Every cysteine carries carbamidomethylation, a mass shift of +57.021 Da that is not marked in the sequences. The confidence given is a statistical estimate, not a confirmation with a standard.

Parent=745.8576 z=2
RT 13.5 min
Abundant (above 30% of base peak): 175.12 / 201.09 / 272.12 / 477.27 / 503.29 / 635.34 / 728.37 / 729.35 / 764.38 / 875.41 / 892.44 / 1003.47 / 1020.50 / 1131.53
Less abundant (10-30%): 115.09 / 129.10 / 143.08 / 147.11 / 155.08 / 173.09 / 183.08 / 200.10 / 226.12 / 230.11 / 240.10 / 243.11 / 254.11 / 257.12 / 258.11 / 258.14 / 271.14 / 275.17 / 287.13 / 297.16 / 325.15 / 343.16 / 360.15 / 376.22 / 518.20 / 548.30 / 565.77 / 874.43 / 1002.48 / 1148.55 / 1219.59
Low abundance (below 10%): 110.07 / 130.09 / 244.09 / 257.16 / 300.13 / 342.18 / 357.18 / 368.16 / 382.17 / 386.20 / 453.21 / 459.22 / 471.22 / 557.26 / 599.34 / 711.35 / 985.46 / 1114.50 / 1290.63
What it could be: {"EAAAQQQESATTQK": "99%"}
Elemental formula: C59H99N19O26
Intensity explained: 64%
Protein match: Rhodopsin (RHO, P02699)
Protein positions: 232-245
Marked peaks: 115.09 is internal AA-CO, 129.10 is y1-H2O+, 130.09 is y1-NH3+, 143.08 is internal AA, 147.11 is y1+, 173.09 is a2+, 183.08 is b2-H2O+, 200.10 is internal AQ, 201.09 is b2+, 230.11 is internal TQ, 240.10 is internal QE-H2O, 254.11 is b3-H2O+, 257.12 is internal QQ, 257.16 is y2-H2O+, 258.11 is internal QE, 258.14 is y2-NH3+, 271.14 is internal AAQ, 272.12 is b3+, 275.17 is y2+, 325.15 is b4-H2O+, 342.18 is internal AAAQ, 343.16 is b4+, 376.22 is y3+, 453.21 is b5-H2O+, 471.22 is b5+, 477.27 is y4+, 548.30 is y5+, 565.77 is y10-H2O++, 635.34 is y6+, 764.38 is y7+, 874.43 is y8-H2O+, 875.41 is y8-NH3+, 892.44 is y8+, 1002.48 is y9-H2O+, 1003.47 is y9-NH3+, 1020.50 is y9+, 1131.53 is y10-NH3+, 1148.55 is y10+, 1219.59 is y11+, 1290.63 is y12+

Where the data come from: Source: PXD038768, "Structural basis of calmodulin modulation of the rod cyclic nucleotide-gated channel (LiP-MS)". Source organism: Bos taurus. The enzyme used for digestion was trypsin. Mass spectrometer Orbitrap Exploris 480, fragmentation HCD.